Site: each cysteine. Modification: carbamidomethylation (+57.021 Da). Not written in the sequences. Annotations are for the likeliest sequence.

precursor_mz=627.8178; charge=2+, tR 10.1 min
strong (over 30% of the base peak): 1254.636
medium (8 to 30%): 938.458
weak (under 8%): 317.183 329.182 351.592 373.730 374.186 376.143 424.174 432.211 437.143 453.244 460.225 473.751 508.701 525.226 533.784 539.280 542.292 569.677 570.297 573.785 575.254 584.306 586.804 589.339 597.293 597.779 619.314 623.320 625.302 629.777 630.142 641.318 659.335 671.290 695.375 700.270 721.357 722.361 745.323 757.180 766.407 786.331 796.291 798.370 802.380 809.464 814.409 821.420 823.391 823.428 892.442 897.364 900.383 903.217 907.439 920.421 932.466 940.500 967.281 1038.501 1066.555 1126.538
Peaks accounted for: b3 317.183, y3-17 329.182, b4 432.211, y10^2 533.784, y11^2 584.306, precursor-17^2 619.314, b7-18 641.318, b7 659.335, y6 695.375, y7 766.407, y8 823.428, y9 938.458, y10 1066.555, precursor 1254.636
Matches:
1. STKN(deam)GAVSYQAK (0.99)
Modifications: deamidation on N4
Chemical formula: C53H87N15O20
Calculated monoisotopic mass: 1253.6252 Da
Precursor error: -3.3 ppm
Intensity explained: 61%
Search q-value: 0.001
Organism: Caulobacter vibrioides
Observed mass: 1253.621 Da

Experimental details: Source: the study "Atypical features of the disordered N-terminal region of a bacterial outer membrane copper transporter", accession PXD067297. Organism(s): Caulobacter vibrioides NA1000. Conditions of this sample: strain: NA1000; medium: PYE. Protease used: trypsin. Acquired on timsTOF Pro.